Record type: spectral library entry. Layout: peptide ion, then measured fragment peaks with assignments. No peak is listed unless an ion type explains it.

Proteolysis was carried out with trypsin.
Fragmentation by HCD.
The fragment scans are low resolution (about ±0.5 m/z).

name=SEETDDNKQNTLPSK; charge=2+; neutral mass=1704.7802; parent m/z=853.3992
ProductMz	Height	Ion
331.2	1000	y3
217.1	385	b2
234.1	324	y2
189.1	252	a2
147.1	195	y1
1030.5	125	b9-NH3
346.1	121	b3
444.2	115	y4
313.2	113	y3-H2O
216.2	112	y2-H2O
1031.4	88	b9-NH3 13C
1029.5	83	y9
787.4	55	y7
1144.6	50	y10
445.2	46	y4 13C
545.3	45	y5
1245.5	41	b11-NH3
1358.6	40	b12-NH3
1047.4	36	b9
447.2	35	b4
429.2	34	b4-H2O
901.3	32	b8-H2O
1259.6	32	y11
677.2	30	b6
774.2	30	b7-NH3
1343.7	29	y12-NH3
199.1	28	b2-H2O
915.6	28	y8
1011.5	28	y9-H2O
END
Conf.: confident

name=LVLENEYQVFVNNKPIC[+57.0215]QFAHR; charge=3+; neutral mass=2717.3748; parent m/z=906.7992
ProductMz	Height	Ion
1028.5	1000	y8
1029.5	475	y8 13C
185.1	466	a2
213.1	382	b2
1384.7	211	y11
1630.8	190	y13
818.3	169	y6
1631.8	164	y13 13C
175.1	113	y1
1156.6	107	y9
1367.6	107	y11-NH3
1254.1	102	y20^2+
1270.6	91	y10
816.0	91	y13^2+
312.2	90	y2
1075.5	90	y17^2+
1729.8	76	y14
1157.5	74	y9 13C
530.2	72	y4
1011.0	72	y16^2+
931.5	65	y7
326.2	59	b3
1132.5	55	y18^2+
819.3	52	y6 13C
552.3	51	b5-NH3
929.4	51	y15^2+
455.2	47	b4
1272.7	47	b21^2+
698.3	46	b6
END
Conf.: confident